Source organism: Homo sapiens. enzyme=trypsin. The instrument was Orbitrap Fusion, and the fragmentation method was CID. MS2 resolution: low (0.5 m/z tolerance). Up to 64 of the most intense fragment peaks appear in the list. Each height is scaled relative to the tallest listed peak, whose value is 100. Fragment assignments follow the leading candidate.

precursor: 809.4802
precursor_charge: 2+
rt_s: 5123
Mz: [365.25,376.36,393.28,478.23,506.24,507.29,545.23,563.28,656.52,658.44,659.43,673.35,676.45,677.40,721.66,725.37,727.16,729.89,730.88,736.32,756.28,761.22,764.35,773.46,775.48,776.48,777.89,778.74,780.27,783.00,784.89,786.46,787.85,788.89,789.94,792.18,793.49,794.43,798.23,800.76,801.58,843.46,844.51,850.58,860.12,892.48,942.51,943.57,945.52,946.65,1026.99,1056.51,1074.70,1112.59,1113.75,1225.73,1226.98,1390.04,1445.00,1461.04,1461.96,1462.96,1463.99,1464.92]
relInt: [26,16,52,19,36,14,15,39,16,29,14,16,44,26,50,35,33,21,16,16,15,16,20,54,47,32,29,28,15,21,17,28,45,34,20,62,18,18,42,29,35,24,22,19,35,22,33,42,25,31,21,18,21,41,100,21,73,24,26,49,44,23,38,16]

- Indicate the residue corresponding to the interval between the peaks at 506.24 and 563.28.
  The gap amounts to 57.04; the matching residue is glycine (G) at residue mass 57.02.

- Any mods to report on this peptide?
  Yes. The peptide carries the following: a TMT 6/10/11-plex tag on the N-terminus and acetylation on K6.

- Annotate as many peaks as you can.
  545.23: y_5 | 673.35: y_6 | 843.46: y_7 | 942.51: y_8 | 1112.59: y_10 | 1225.73: y_11 | 393.28: b_1 | 506.24: b_2 | 563.28: b_3 | 676.45: b_4 | 775.48: b_5 | 945.52: b_6 | 658.44: b_4-H2O | 1056.51: b_7-NH3 | 365.25: a_1 | 478.23: a_2 | 800.76: precursor-H2O++ | 507.29: b_2 M+1 | 659.43: b_4-H2O M+1

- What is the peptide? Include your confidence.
  [TMT6plex]-YIGIVK[Acetyl]QAGLER
Posterior probability: 99%

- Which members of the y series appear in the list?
  y5, y6, y7, y8, y10 and y11.

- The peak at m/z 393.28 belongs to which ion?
  Identity of m/z 393.28: b_1 - the first residue (Y), charge 1+.